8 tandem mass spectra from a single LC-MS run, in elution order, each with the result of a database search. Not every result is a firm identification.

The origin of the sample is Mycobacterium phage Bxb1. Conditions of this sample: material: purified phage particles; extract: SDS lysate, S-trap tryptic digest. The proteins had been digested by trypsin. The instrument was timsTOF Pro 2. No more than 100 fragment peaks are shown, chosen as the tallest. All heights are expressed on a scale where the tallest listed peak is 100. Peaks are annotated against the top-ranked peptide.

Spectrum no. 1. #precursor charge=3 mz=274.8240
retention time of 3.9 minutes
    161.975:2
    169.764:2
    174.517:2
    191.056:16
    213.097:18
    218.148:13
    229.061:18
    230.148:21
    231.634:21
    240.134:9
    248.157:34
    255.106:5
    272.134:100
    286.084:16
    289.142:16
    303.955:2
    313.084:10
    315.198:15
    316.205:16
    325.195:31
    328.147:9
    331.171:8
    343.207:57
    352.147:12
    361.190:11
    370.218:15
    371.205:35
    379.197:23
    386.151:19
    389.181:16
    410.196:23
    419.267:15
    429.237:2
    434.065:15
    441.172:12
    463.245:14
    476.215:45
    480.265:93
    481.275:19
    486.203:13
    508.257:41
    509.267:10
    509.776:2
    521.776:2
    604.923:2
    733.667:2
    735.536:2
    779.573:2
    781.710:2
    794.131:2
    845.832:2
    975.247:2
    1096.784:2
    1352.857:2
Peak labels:
218.148: y2
255.106: b2-NH3
272.134: b2
315.198: y3
343.207: a3
371.205: b3
480.265: a4
508.257: b4
Shortlist:
- RDVHPAK, probability 90%
Monoisotopic mass: 821.4508 Da
Source protein: Major capsid protein (14, Q9B0A7)
Protein's organism: Mycobacterium phage
Stretches of unproven order: R1-D2, A6-K7

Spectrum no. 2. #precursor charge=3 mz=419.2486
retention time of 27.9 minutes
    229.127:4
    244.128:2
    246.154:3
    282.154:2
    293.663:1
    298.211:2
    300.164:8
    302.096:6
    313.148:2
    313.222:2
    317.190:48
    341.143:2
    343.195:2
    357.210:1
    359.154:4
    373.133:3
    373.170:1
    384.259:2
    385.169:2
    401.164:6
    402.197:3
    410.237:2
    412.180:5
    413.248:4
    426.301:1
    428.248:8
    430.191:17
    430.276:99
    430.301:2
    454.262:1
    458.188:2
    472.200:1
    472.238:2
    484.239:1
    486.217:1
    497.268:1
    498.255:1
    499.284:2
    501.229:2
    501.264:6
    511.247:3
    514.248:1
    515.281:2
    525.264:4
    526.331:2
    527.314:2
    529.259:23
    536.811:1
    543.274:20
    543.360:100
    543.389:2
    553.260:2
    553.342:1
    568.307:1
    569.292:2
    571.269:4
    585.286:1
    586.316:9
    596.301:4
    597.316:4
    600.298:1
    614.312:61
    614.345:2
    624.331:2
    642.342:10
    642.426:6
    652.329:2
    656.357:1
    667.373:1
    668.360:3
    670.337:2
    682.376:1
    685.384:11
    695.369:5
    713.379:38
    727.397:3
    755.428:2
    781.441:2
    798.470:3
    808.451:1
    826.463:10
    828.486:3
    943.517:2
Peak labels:
229.127: y2-NH3
244.128: KD internal
246.154: y2
298.211: LIA internal
300.164: y3-NH3
302.096: DDA internal
313.222: b3
317.190: y3
357.210: LKD internal
359.154: KDD internal
401.164: DDAV internal
410.237: b4-H2O
413.248: p-H2O 3+
428.248: b4
430.191: KDDA internal
430.276: y4
472.238: LKDD internal
515.281: a5
525.264: b5-H2O
526.331: y5-NH3
543.274: b5
543.360: y5
586.316: a6
596.301: b6-H2O
614.312: b6
642.426: y6
685.384: a7
695.369: b7-H2O
713.379: b7
798.470: a8
808.451: b8-H2O
826.463: b8
828.486: y8
943.517: y9
Shortlist:
- ALKDDAVLIAAR, probability 99%
Monoisotopic mass: 1254.7296 Da
Source protein: Major tail protein (19, Q9B0A2)
Protein's organism: Mycobacterium phage
Stretches of unproven order: A1-K3, A11-R12

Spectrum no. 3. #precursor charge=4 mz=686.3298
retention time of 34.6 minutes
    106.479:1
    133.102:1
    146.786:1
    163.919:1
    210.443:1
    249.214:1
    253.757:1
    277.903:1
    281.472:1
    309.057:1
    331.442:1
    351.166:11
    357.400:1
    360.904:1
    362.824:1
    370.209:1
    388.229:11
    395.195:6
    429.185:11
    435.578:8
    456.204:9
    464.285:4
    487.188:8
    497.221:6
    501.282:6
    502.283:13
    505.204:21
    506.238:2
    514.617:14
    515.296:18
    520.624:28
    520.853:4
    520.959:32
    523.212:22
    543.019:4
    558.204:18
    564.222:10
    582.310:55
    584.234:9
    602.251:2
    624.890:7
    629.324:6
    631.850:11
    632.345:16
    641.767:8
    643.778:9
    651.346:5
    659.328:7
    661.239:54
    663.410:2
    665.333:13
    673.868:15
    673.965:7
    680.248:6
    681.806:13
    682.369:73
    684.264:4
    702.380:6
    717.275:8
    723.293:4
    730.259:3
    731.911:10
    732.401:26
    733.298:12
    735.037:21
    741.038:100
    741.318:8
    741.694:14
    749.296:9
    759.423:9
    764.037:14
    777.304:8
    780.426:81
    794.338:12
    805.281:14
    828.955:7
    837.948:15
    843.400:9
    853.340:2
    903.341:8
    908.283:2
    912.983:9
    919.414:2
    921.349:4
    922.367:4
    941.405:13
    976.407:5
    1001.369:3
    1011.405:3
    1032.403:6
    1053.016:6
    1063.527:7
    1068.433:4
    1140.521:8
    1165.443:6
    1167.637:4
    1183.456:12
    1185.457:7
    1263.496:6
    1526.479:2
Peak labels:
505.204: b6-H2O
520.624: y13 3+
520.959: y13 3+ isotope
523.212: b6
582.310: y9 2+
602.251: b7-H2O
631.850: y10 2+
665.333: y17 3+
673.868: y11-NH3 2+
682.369: y11 2+
731.911: y12 2+
749.296: b8
780.426: y13 2+
828.955: y14-H2O 2+
837.948: y14 2+
903.341: b10-H2O
921.349: b10
1053.016: y18-H2O 2+
1068.433: b11
1165.443: b12-H2O
1183.456: b12
Shortlist:
- GGTYGSPEDGFDPVTVYPEVTRKDR, probability 90%
Monoisotopic mass: 2741.2933 Da
Source protein: Head-to-tail stopper (16, Q9B0A5)
Protein's organism: Mycobacterium phage
Stretches of unproven order: G1-S6, P7-E8, D9-G10, Y17-R25

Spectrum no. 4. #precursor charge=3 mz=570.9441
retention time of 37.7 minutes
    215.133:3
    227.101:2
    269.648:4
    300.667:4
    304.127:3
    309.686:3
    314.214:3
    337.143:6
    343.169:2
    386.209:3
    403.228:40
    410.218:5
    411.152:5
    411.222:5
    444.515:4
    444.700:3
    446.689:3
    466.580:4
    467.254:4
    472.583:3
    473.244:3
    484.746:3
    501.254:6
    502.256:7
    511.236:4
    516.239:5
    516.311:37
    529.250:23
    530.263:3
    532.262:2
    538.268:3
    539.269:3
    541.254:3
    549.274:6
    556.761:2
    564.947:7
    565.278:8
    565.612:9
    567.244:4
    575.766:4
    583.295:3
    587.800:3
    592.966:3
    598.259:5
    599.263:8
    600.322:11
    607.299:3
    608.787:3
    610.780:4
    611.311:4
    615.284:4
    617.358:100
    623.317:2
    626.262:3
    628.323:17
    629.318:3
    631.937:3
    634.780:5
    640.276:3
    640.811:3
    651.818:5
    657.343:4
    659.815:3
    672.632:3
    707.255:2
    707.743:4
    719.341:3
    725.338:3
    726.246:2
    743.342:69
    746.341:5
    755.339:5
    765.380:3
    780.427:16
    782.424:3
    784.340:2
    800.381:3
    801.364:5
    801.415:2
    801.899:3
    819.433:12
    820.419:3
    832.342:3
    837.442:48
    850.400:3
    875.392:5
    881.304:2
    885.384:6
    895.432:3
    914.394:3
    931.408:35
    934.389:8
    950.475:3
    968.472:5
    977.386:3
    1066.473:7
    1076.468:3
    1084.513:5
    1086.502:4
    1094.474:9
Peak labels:
300.667: y5-NH3 2+
343.169: b3
386.209: y3-NH3
403.228: y3
410.218: y7-H2O 2+
484.746: y8 2+
501.254: a4
511.236: b4-H2O
516.311: y4
529.250: b4
564.947: p-H2O 3+
565.278: p-NH3 3+
565.612: p-NH3 3+ isotope
598.259: b10 2+
600.322: a5
617.358: y5
628.323: b5
725.338: b6-H2O
743.342: b6
780.427: y6
819.433: y7-H2O
820.419: y7-NH3
837.442: y7
914.394: b8-NH3
931.408: b8
950.475: y8-H2O
968.472: y8
1066.473: y9-NH3
1076.468: b9-H2O
1094.474: b9
Shortlist:
- ERGWVDMGYTIVER, probability 99%
Monoisotopic mass: 1709.8195 Da
Source protein: Portal protein (11, Q9B0B0)
Protein's organism: Mycobacterium phage
Stretches of unproven order: E1-G3, V12-R14

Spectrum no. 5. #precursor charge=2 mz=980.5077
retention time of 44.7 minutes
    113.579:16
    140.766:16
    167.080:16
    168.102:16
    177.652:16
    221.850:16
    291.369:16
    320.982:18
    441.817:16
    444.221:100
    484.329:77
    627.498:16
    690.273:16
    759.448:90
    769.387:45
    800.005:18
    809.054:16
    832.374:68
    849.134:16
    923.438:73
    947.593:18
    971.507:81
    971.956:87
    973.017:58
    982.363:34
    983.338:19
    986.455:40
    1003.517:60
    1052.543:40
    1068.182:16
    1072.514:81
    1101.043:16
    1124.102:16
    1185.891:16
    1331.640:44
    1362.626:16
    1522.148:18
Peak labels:
484.329: y4
759.448: y7
971.507: p-H2O 2+
1003.517: y9
1072.514: b10
Shortlist:
- REDAISLATDEFGALPVR, probability 60%

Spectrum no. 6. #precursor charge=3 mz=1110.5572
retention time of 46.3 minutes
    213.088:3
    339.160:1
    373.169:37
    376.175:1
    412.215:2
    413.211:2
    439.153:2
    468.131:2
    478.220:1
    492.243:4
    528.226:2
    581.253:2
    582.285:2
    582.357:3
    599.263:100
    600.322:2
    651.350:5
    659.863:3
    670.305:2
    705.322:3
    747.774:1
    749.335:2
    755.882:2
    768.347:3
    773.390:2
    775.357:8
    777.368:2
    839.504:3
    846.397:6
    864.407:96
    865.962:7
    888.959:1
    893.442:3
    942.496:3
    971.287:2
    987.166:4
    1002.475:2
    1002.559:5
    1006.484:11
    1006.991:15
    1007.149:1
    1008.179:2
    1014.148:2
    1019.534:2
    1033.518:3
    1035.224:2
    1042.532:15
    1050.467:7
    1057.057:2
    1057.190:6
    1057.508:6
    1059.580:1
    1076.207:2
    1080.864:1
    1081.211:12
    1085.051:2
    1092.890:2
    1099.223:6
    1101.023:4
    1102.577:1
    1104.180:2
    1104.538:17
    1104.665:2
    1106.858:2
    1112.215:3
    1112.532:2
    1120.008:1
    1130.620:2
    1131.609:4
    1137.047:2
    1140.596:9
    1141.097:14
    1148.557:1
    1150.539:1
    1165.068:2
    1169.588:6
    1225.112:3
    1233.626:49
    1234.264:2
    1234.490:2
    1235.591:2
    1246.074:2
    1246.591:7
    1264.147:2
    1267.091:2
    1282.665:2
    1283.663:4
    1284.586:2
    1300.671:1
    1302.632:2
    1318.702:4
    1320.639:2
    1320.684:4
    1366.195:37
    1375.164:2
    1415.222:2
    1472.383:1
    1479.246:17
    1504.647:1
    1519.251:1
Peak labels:
213.088: PD internal
339.160: b4-NH3
373.169: y4
412.215: PEGK internal
492.243: PPAPE internal
581.253: y6-H2O
582.357: b6
599.263: y6
670.305: y7
749.335: y8-H2O
839.504: b9
846.397: y9-H2O
864.407: y9
893.442: y19 2+
942.496: b20 2+
1002.559: b10
1006.484: y21 2+
1006.991: y21 2+ isotope
1033.518: b22-H2O 2+
1042.532: b22 2+
1050.467: y11
1059.580: b11
1104.538: p-H2O 3+
1130.620: b12
1140.596: b24 2+
1141.097: b24 2+ isotope
1225.112: b26-NH3 2+
1233.626: b26 2+
1246.074: y26 2+
1246.591: y13
1300.671: b14-H2O
1302.632: y27 2+
1318.702: b14
1366.195: b29 2+
1479.246: b31 2+
1519.251: b32-NH3 2+
Shortlist:
- QGLGLIGSLYGASTPEGKPGEAPVGEPPAPEPDAA, probability 90%
Monoisotopic mass: 3328.6463 Da
Source protein: Portal protein (11, Q9B0B0)
Protein's organism: Mycobacterium phage
Stretches of unproven order: Q1-I6, G7-S8, S13-T14, P15-E16, G17-G20, E21-A22, P23-V24, G25-E26, P30-E31, P32-A35

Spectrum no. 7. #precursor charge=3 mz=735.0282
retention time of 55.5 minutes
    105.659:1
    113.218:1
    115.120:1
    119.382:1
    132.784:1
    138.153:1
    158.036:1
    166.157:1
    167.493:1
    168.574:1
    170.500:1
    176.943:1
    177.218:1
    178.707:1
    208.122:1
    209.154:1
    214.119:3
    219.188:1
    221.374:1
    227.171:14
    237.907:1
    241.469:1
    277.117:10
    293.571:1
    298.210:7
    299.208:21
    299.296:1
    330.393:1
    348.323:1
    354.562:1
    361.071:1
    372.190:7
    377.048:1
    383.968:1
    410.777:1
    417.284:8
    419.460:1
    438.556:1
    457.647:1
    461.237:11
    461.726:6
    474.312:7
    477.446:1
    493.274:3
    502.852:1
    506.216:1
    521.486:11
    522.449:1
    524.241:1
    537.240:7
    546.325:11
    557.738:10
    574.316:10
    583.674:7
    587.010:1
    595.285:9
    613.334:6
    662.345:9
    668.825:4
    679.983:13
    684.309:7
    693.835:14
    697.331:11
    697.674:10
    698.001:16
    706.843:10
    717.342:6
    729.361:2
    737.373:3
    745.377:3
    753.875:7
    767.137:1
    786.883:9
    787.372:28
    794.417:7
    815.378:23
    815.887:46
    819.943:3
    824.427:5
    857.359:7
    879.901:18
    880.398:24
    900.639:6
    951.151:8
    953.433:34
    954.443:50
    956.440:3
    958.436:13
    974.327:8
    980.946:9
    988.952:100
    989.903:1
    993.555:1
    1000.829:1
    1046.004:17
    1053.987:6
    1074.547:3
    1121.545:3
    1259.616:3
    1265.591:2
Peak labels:
227.171: b2
298.210: b3
461.237: y8 2+
546.325: a5
574.316: b5
613.334: b6-H2O
693.835: y13 2+
697.331: y20 3+
729.361: p-NH3 3+
815.378: y16 2+
879.901: y17 2+
880.398: y17 2+ isotope
953.433: y18 2+
958.436: b19 2+
988.952: y19 2+
1121.545: y10
Shortlist:
- ILAFEGGEGAHAEQFSAAELR, probability 90%
Monoisotopic mass: 2202.0705 Da
Source protein: Portal protein (11, Q9B0B0)
Protein's organism: Mycobacterium phage
Stretches of unproven order: G6-E8, G9-H11, A12-E13, Q14-E19, L20-R21

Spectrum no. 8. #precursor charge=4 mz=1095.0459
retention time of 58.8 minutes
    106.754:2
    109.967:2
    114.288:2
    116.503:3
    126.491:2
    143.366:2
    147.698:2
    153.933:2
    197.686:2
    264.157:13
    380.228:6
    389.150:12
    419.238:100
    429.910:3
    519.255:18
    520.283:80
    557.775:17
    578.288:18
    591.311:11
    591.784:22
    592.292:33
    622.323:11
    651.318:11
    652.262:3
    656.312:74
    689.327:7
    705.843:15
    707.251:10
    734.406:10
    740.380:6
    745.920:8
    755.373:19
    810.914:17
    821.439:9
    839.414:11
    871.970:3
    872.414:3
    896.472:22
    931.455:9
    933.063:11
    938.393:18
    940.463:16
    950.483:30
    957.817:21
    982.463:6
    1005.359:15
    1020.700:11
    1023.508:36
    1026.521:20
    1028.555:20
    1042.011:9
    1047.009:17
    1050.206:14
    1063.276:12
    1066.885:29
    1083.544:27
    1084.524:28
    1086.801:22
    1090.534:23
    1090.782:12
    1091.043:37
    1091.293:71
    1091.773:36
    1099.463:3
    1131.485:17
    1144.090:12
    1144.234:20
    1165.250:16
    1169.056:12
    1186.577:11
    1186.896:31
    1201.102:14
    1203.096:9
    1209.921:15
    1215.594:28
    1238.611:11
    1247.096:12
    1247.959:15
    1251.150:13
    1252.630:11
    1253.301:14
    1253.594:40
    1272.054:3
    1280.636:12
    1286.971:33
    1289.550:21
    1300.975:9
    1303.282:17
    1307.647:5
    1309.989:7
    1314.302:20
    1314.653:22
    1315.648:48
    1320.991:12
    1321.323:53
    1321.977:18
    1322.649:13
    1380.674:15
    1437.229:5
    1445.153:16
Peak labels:
419.238: y3
520.283: y4
591.784: b10 2+
651.318: y11 2+
656.312: b11 2+
734.406: y6
810.914: b14 2+
821.439: y7
931.455: b17-NH3 2+
950.483: y8
982.463: b8
1042.011: y18-NH3 2+
1047.009: b19 2+
1090.534: p-H2O 4+
1090.782: p-NH3 4+
Shortlist:
- WTHTLLDDTVEPVLNGSVDANGRPLFVESTYESLTTPFR, probability 90%
Monoisotopic mass: 4376.1601 Da
Source protein: Major capsid protein (14, Q9B0A7)
Protein's organism: Mycobacterium phage
Stretches of unproven order: W1-D8, T9-V10, P12-L14, N15-D19, A20-E28, S29-Y31, L34-T35, P37-R39